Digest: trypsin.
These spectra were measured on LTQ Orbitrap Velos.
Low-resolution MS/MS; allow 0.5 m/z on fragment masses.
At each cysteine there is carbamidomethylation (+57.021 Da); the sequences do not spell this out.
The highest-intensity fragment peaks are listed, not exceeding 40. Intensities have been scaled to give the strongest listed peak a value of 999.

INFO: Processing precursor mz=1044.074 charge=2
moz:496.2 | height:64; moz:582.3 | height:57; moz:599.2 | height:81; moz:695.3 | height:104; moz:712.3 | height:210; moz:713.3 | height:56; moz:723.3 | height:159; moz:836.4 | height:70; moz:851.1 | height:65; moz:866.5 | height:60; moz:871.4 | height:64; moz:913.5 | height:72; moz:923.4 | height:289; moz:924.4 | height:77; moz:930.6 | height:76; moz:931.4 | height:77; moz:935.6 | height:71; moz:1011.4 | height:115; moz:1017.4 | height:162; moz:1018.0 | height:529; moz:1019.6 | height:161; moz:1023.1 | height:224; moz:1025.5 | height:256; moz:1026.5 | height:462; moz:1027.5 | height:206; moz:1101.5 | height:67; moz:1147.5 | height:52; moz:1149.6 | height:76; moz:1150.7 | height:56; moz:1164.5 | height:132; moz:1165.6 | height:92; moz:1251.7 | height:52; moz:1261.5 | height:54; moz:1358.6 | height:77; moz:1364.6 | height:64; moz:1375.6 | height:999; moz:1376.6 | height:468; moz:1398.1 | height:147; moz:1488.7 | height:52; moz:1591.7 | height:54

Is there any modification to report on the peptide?
Yes - a heavy SILAC label on R18.

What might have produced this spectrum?
IIEENIPELLSLNLSNNR[Label:13C(6)] (99%)

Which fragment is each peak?
496.2 y4; 723.3 y6; 836.4 y7; 923.4 y8; 1149.6 y10; 1375.6 y12; 1488.7 y13; 866.5 y15^2; 931.4 y16^2; 599.2 b5; 712.3 b6; 1164.5 b10; 1251.7 b11; 1364.6 b12; 1019.6 y9-NH3; 1261.5 y11-NH3; 1358.6 y12-NH3; 582.3 b5-NH3; 695.3 b6-NH3; 1147.5 b10-NH3; 713.3 b6+i; 924.4 y8+i; 1150.7 y10+i; 1165.6 b10+i; 1376.6 y12+i

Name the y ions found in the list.
y4, y6, y7, y8, y10, y12, y13, y15 and y16.

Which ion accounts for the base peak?
m/z 1375.6, ion y12, the last 12 residues (PELLSLNLSNNR), charge 1+.